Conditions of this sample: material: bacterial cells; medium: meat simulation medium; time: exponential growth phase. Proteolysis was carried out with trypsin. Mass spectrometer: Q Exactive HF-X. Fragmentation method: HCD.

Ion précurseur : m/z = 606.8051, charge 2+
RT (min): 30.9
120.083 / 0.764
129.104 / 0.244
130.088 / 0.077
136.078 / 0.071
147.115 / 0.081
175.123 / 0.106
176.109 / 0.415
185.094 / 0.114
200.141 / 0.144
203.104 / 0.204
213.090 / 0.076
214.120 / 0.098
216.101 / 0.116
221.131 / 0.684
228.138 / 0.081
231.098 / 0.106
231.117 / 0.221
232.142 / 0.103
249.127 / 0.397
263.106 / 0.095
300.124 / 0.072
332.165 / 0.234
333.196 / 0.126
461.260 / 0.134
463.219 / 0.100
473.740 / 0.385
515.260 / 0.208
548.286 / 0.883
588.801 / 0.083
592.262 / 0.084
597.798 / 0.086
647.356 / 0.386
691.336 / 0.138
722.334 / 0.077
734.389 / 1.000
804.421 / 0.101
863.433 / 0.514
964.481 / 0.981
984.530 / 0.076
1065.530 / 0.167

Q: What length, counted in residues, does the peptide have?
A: Peptide length = 11 residues.

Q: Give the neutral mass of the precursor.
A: Result 1211.596 Da; calc: (m/z − 1.00728) × 2.

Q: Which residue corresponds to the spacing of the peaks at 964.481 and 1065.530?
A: The observed gap, 101.049, agrees with the residue mass of threonine (T), 101.048.

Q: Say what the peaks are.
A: 175.123 y1 +R; 232.142 y2 +G; 333.196 y3 +T; 548.286 y5 +SQ; 647.356 y6 +V; 734.389 y7 +S; 863.433 y8 +E; 964.481 y9 +T; 1065.530 y10 +T; 249.127 b2 +FT; 473.740 y9-H2O^2; 231.117 b2-H2O; 332.165 b3-H2O; 221.131 a2; 597.798 precursor-H2O^2; 185.094 internal TT-H2O; 203.104 internal TT; 216.101 internal SQ; 120.083 imm(F)

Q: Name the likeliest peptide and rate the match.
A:
1. FTTESVSQTGR (prob. 99%)

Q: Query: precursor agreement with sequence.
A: With a calculated m/z of 606.7964, the error comes to +14.4 ppm.

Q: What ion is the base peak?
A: mz=734.389; ion=y7; description=the last 7 residues (SVSQTGR), charge 1+

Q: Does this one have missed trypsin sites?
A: Missed sites: 0.